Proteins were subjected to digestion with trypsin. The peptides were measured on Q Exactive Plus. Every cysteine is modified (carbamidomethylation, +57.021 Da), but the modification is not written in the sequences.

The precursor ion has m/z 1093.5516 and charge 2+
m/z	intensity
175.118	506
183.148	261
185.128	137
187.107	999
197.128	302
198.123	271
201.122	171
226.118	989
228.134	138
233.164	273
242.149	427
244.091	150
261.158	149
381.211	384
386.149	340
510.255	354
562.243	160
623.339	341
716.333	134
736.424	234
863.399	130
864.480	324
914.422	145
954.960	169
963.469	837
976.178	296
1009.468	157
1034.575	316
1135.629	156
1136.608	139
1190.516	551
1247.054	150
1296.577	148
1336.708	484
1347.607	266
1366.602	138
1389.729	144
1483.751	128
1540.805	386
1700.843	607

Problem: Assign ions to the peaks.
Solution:
* 381.21 = y3
* 510.26 = y4
* 623.34 = y5
* 736.42 = y6
* 864.48 = y7
* 1034.58 = y9
* 1135.63 = y10
* 1336.71 = y12
* 1483.75 = y13
* 1540.81 = y14
* 1700.84 = y15
* 963.47 = y17^2
* 261.16 = b2
* 954.96 = y17-NH3^2
* 233.16 = a2
* 198.12 = internal PQ-CO
* 226.12 = internal PQ
* 228.13 = internal VQ
* 242.15 = internal QI
* 386.15 = internal PQC

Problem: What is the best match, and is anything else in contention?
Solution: LFPQCGFSNTAVQILESFK, firm

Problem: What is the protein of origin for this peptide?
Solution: Glutaredoxin (PTTT1_LOCUS2868, A0A8J9S1Y3), residues 35 to 53.

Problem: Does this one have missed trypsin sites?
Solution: No missed cleavages.

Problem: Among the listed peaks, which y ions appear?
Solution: y3, y4, y5, y6, y7, y9, y10, y12, y13, y14, y15 and y17.

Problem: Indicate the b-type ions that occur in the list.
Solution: b2.